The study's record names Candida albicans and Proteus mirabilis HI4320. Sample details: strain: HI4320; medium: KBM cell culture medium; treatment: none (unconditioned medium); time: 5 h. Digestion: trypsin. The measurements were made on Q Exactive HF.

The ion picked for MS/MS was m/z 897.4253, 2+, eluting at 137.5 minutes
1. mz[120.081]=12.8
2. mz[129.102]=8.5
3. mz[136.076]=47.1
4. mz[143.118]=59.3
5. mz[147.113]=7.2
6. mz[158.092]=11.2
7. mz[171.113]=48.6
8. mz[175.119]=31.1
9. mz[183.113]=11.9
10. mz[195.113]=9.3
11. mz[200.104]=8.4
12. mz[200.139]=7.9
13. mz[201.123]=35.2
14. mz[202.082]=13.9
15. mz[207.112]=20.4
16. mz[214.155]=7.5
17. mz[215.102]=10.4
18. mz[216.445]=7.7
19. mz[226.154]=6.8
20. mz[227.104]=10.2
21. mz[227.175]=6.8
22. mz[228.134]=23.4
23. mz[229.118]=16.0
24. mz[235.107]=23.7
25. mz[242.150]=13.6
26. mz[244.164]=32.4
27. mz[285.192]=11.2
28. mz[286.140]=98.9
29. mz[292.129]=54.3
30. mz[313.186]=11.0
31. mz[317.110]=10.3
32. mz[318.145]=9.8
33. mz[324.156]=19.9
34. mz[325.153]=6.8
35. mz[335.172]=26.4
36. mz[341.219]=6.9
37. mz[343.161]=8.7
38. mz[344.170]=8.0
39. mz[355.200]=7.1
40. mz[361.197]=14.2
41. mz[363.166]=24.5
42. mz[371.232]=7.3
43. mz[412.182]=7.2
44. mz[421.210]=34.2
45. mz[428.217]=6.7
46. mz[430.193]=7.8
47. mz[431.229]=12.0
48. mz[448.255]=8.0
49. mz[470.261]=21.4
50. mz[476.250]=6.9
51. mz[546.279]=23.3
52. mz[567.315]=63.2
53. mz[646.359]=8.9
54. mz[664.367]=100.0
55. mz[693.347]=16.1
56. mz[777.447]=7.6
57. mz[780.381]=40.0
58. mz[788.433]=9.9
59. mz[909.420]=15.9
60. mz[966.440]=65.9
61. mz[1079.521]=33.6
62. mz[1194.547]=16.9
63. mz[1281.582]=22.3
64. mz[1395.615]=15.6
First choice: AVDLNSDLGESFGQWR (0.99)
Mods: none
Formula: C78H116N22O27
Theoretical neutral mass: 1792.8380 Da
Mass error: -1.1 ppm
Intensity explained: 45%
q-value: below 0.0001
Species: Proteus mirabilis
What each peak is: y1 +R 175.119 | y2 +W 361.197 | y4 +GQ 546.279 | y5 +F 693.347 | y6 +S 780.381 | y7 +E 909.420 | y8 +G 966.440 | y9 +L 1079.521 | y10 +D 1194.547 | y11 +S 1281.582 | y12 +N 1395.615 | b2 +AV 171.113 | b3 +D 286.140 | y1-NH3 158.092 | y2-NH3 344.170 | a2 143.118 | int(SFG) 292.129 | int(NSD) 317.110 | int(DLN) 343.161 | int(DLNS) 430.193 | imm. F 120.081